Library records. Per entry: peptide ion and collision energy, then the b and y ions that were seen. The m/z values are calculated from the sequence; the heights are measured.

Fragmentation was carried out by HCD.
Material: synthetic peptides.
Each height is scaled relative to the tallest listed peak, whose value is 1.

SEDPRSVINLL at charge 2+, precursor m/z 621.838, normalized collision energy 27
132.102=0.32 y1
217.082=0.30 b2
245.186=0.69 y2
332.109=0.14 b3
499.749=0.64 b9^2
556.291=0.31 b10^2
771.363=0.21 b7
884.447=0.54 b8
911.567=0.15 y8
998.490=1.00 b9
1026.594=0.12 y9
1111.574=0.27 b10

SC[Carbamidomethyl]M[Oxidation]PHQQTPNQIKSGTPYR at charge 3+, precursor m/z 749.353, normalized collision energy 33
175.119=0.26 y1
248.070=0.39 b2
395.105=0.18 b3
404.719=0.18 y7^2
435.235=0.15 y3
593.304=0.38 y5
599.242=0.06 b10^2
629.217=0.06 b5
630.838=0.41 y11^2
663.272=0.19 b11^2
680.336=1.00 y6
808.431=0.85 y7
809.421=0.40 y14^2
877.950=0.21 y15^2
885.334=0.16 b7
921.515=0.31 y8
926.477=0.64 y16^2
986.382=0.32 b8
1260.670=0.17 y11

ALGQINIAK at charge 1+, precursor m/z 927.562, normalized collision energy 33
147.113=0.11 y1
185.128=0.67 b2
218.150=0.31 y2
242.150=0.12 b3
331.234=0.20 y3
370.208=1.00 b4
445.277=0.75 y4
483.293=0.41 b5
558.361=0.43 y5
597.336=0.51 b6
686.420=0.08 y6
710.420=0.35 b7
743.441=0.21 y7
781.457=0.05 b8
856.525=0.04 y8

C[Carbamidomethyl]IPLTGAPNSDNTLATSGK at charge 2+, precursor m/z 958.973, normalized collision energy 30
147.113=0.07 y1
204.134=0.05 y2
274.122=0.25 b2
291.166=0.07 y3
371.175=0.17 b3
392.214=0.11 y4
463.251=0.16 y5
484.259=0.09 b4
576.335=0.10 y6
602.794=0.11 y12^2
713.365=0.13 b7
717.347=0.07 y15^2
791.426=0.09 y8
822.415=0.69 y17^2
1204.580=1.00 y12
1275.618=0.09 y13
1332.639=0.45 y14
1433.687=0.28 y15
1643.823=0.27 y17

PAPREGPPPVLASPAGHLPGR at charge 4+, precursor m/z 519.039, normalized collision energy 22
169.097=0.23 b2
175.119=0.02 y1
290.172=0.03 y5^2
304.661=0.05 b6^2
318.682=0.02 y6^2
329.193=0.11 y3
353.188=0.26 b7^2
401.714=0.37 b8^2
402.727=0.17 y8^2
442.277=0.05 y4
446.243=0.10 y9^2
450.240=0.11 b9^2
456.930=0.07 y14^3
481.762=0.19 y10^2
489.281=0.02 y15^3
499.775=0.24 b10^2
508.288=0.07 y16^3
538.304=0.23 y11^2
544.627=0.07 b17^3
551.294=0.05 b5
551.302=0.05 y17^3
556.317=0.13 b11^2
582.321=0.11 b18^3
587.838=0.15 y12^2
591.835=0.07 b12^2
608.315=0.05 b6
635.351=0.05 b13^2
635.687=1.00 y19^3
636.358=0.90 y6
636.365=0.90 y13^2
659.366=0.11 y20^3
684.891=0.11 y14^2
705.368=0.04 b7
804.448=0.06 y8
891.480=0.02 y9

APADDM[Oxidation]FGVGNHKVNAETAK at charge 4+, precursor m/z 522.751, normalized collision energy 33
147.113=0.30 y1
169.097=0.27 b2
218.150=0.10 y2
240.134=0.06 b3
319.198=0.18 y3
355.161=0.04 b4
390.207=0.07 y11^3
423.230=0.03 y12^3
430.745=0.03 y8^2
442.237=0.06 y13^3
448.240=0.03 y4
470.188=0.27 b5
491.260=0.03 y14^3
499.275=0.23 y9^2
519.277=0.12 y5
556.296=0.09 y10^2
584.807=0.74 y11^2
617.224=0.40 b6
633.320=0.20 y6
634.341=0.49 y12^2
640.635=0.07 y18^3
662.852=1.00 y13^2
672.986=0.10 y19^3
732.389=0.41 y7
736.386=0.39 y14^2
809.904=0.03 y15^2
821.313=0.08 b8
860.484=0.22 y8
867.417=0.03 y16^2
924.931=0.03 y17^2
997.543=0.04 y9
1168.607=0.02 y11

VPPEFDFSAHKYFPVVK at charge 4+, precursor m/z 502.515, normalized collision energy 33
147.113=1.00 y1
173.128=0.20 y3^2
197.128=0.87 b2
221.655=0.22 y4^2
246.181=0.78 y2
294.181=0.08 b3
345.250=0.14 y3
423.224=0.17 b4
441.580=0.05 y11^3
442.302=0.92 y4
509.298=0.39 y8^2
544.816=0.20 y9^2
570.292=0.15 b5
588.332=0.51 y10^2
604.310=0.43 y15^3
636.661=0.12 y16^3
661.866=0.35 y11^2
685.319=0.30 b6
719.380=0.31 y12^2
752.434=0.38 y6
783.375=0.06 b13^2
792.914=0.30 y13^2
831.901=0.06 b14^2
832.388=0.10 b7
857.435=0.25 y14^2
880.529=0.35 y7
1017.588=0.05 y8
1088.625=0.05 y9

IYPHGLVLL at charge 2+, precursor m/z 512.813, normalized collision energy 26
132.102=0.45 y1
245.186=0.39 y2
277.155=0.15 b2
344.254=0.01 y3
390.724=0.09 b7^2
447.266=0.04 b8^2
511.266=0.03 b4
568.288=0.03 b5
651.419=0.02 y6
681.372=0.17 b6
748.472=0.54 y7
780.440=1.00 b7
893.524=0.51 b8
911.535=0.07 y8

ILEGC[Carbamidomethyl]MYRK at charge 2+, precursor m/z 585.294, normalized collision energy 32
147.113=0.09 y1
227.175=0.27 b2
303.214=0.04 y2
407.689=0.09 y6^2
466.277=0.03 y3
472.210=0.16 y7^2
528.752=0.25 y8^2
597.318=0.08 y4
757.348=0.10 y5
814.370=0.49 y6
943.412=1.00 y7
1056.496=0.26 y8

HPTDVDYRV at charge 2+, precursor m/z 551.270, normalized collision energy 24
235.119=0.71 b2
437.251=1.00 y3
451.194=0.03 b4
482.740=0.90 y8^2
492.730=0.12 b8^2
552.278=0.05 y4
651.346=0.07 y5
665.289=0.53 b6
766.373=0.10 y6
867.421=0.56 y7
964.473=0.54 y8

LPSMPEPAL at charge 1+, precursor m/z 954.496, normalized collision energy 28
132.102=0.01 y1
203.139=0.02 y2
211.144=0.08 b2
298.176=0.12 b3
300.192=1.00 y3
429.217=0.20 b4
526.287=0.83 y5
655.312=0.58 b6
657.328=0.12 y6
744.360=0.05 y7
752.365=0.02 b7
823.402=0.13 b8
841.412=0.17 y8

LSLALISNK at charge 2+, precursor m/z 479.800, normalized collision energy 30
147.113=0.55 y1
201.123=0.46 b2
261.156=1.00 y2
314.207=0.07 b3
348.188=0.16 y3
385.245=0.12 b4
461.272=0.28 y4
574.356=0.27 y5
645.393=0.45 y6
758.477=0.32 y7
845.509=0.26 y8

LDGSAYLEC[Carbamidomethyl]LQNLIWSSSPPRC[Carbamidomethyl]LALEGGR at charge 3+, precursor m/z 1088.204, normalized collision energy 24
175.119=0.04 y1
229.118=0.08 b2
286.140=0.06 b3
289.162=0.08 y3
373.172=0.09 b4
444.209=0.20 b5
564.801=0.04 y10^2
607.272=0.40 b6
613.327=0.50 y11^2
656.843=0.19 y12^2
700.359=0.13 y13^2
720.356=0.25 b7
743.875=0.42 y14^2
836.915=0.67 y15^2
849.399=0.17 b8
893.457=0.31 y16^2
949.999=0.14 y17^2
1007.020=0.34 y18^2
1009.430=0.07 b9
1071.050=0.47 y19^2
1122.514=0.06 b10
1127.592=0.22 y20^2
1128.594=0.17 y10
1207.607=0.63 y21^2
1272.128=1.00 y22^2
1328.670=0.61 y23^2
1410.202=0.56 y24^2
1445.721=0.18 y25^2
1477.699=0.05 b13
1489.237=0.04 y26^2
1517.747=0.08 y27^2
1590.783=0.07 b14